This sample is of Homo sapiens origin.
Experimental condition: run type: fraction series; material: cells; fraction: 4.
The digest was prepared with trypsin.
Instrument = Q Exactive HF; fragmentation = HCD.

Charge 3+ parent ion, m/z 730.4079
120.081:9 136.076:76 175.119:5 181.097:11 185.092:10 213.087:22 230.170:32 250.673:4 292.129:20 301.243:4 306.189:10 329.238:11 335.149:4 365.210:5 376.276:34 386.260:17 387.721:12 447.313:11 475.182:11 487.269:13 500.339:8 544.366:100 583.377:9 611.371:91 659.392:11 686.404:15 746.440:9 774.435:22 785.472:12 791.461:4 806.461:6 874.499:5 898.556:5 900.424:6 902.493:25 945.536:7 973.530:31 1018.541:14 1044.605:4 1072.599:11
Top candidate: (+229.16)-VGPQYQAVVPDFDPAK(+229.16)
Estimated confidence: 99%
Mods: a TMT 6/10/11-plex tag on the N-terminus and a TMT 6/10/11-plex tag on K16
Molecular formula: C96[13C]8H159N21[15N]2O28
Monoisotopic mass: 2188.1934 Da
Intensity explained: 84%
Bond coverage: 13 of 15
Precursor neutral mass: 2188.202 Da
Residues whose order the peaks leave open: P3-Q4, P10-D11
Explained peaks: Imm-F 120.08 | Imm-Y 136.08 | int. PD-CO 185.09 | int. PD 213.09 | intact tag 230.17 | int. QY 292.13 | a1 301.24 | b1 329.24 | y1 376.28 | b2 386.26 | y2 447.31 | int. PDFD 475.18 | y3 544.37 | a4 583.38 | b4 611.37 | y4 659.39 | a5 746.44 | b5 774.44 | y5 806.46 | a6 874.50 | b6 902.49 | a7 945.54 | b7 973.53 | y7 1018.54 | a8 1044.61 | b8 1072.60
Probable second peptide in the scan: (+229.16)-ITNQVIYLNPPIEEC(+57.02)R (3+, m/z 730.06): y1 175.12 | y2 335.15 | b4 686.40 | b5 785.47 | b6 898.56 | y7 900.42